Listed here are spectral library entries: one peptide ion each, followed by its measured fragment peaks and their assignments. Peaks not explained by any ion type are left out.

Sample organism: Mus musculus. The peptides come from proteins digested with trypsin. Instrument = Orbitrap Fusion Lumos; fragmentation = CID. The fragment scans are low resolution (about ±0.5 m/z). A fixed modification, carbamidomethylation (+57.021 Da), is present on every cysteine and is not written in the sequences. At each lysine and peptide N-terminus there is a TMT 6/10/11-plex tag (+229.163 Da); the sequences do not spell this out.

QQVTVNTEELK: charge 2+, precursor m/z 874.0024
330.08 6 a_1
358.05 22 b_1
376.11 24 y_1
458.31 7 a_2
486.31 34 b_2
489.22 29 y_2
557.31 14 a_3
585.16 39 b_3
600.23 3 y_3-H2O
618.34 28 y_3
668.32 7 b_4-H2O
686.34 34 b_4
747.35 13 y_4
767.46 14 b_5-H2O
785.31 32 b_5
786.19 4 b_5 iso1
848.40 20 y_5
865.14 100 p-H2O++
899.44 15 b_6
962.43 56 y_6
1000.29 7 b_7
1061.39 32 y_7
1111.28 5 b_8-H2O
1129.27 18 b_8
1162.47 75 y_8
1258.41 35 b_9
1261.40 31 y_9
1371.54 33 b_10
1389.47 30 y_10
1390.44 4 y_10 iso1
How sure: 0.99

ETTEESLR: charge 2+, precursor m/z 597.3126
174.98 8 y_1
359.11 16 b_1
375.15 37 y_3
376.12 6 y_3 iso1
504.25 42 y_4
561.26 12 b_3
562.18 4 b_3 iso1
588.35 100 p-H2O++
690.23 51 b_4
734.17 9 y_6
819.33 55 b_5
835.41 25 y_7
888.31 12 b_6-H2O
906.26 31 b_6
1019.35 16 b_7
How sure: 0.99

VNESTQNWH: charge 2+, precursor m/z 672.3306
329.10 3 b_1
443.22 5 b_2
456.11 8 y_3
567.14 5 y_4-NH3
572.23 17 b_3
573.29 4 b_3 iso1
659.30 12 b_4
663.62 100 p-H2O++
760.34 12 b_5
772.30 7 y_6
888.24 29 b_6
985.37 5 b_7-NH3
1002.26 55 b_7
1003.30 9 b_7 iso1
How sure: 0.99

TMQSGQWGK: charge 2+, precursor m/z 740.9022
303.09 5 a_1
331.10 12 b_1
376.19 12 y_1
433.32 38 y_2
462.15 14 b_2
562.33 8 a_3
590.24 31 b_3
619.26 29 y_3
677.18 19 b_4
730.34 7 y_4-NH3
732.10 100 p-H2O++
804.29 19 y_5
805.39 5 y_5 iso1
862.25 33 b_6
891.41 42 y_6
1019.44 23 y_7
1048.28 16 b_7
1105.21 13 b_8
1150.24 30 y_8
1151.18 5 y_8 iso1
How sure: 0.99

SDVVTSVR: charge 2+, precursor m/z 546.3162
175.06 16 y_1
317.14 6 b_1
432.13 67 b_2
433.12 8 b_2 iso1
531.26 40 b_3
537.44 100 p-H2O++
561.28 8 y_5
630.22 27 b_4
660.45 72 y_6
713.40 6 b_5-H2O
731.31 24 b_5
732.44 6 b_5 iso1
775.26 12 y_7
800.27 16 b_6-H2O
801.31 7 b_6-H2O iso1
917.33 14 b_7
918.33 7 b_7 iso1
How sure: 0.99